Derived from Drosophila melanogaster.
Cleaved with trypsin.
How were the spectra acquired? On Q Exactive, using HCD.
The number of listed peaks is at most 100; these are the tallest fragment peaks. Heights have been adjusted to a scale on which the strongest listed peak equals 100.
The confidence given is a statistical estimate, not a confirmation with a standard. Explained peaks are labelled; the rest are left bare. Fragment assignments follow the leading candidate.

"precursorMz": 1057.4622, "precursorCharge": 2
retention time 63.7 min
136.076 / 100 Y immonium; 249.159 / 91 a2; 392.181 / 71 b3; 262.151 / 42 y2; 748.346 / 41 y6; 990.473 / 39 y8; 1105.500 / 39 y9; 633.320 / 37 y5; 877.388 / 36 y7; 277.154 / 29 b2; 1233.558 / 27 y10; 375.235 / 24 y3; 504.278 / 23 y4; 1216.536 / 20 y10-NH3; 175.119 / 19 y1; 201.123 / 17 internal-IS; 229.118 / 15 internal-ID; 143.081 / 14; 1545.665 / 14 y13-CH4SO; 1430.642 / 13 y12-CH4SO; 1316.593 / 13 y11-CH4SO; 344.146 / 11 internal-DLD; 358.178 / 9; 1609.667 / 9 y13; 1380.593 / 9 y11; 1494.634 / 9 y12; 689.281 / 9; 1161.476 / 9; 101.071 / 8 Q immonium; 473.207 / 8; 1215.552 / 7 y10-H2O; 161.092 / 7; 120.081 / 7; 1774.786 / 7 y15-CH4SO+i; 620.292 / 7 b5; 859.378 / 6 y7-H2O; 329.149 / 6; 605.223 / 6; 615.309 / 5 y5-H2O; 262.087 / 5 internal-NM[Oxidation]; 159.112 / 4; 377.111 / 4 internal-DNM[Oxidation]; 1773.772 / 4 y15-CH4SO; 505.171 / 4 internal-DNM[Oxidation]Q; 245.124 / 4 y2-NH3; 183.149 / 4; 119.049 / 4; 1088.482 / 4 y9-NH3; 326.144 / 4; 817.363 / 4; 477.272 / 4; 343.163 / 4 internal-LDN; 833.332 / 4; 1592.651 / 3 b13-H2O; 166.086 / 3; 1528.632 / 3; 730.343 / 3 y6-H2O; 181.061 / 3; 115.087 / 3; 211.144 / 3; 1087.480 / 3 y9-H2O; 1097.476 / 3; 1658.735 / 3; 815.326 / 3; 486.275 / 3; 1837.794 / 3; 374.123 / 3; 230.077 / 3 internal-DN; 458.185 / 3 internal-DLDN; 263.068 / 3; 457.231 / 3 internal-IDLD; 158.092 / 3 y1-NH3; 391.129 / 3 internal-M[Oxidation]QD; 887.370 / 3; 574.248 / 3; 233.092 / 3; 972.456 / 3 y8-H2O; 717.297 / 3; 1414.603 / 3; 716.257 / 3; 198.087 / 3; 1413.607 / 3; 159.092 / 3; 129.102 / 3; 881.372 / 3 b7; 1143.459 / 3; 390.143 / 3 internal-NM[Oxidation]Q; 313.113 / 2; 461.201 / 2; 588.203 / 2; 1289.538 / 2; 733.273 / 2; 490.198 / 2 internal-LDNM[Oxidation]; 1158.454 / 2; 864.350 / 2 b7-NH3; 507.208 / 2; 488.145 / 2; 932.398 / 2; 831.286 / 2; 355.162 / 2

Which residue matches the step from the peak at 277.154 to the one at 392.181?
The match is aspartate (D): gap 115.027, residue mass 115.027.

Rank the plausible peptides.
YIDLDNM[Oxidation]QDLEDEEISR
Posterior probability: 99%

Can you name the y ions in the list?
y1, y2, y3, y4, y5, y6, y7, y8, y9, y10, y11, y12 and y13.

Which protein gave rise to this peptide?
LD25519p (CG18259, A9UN96), residues 189 to 205 (shared; other genes: 2).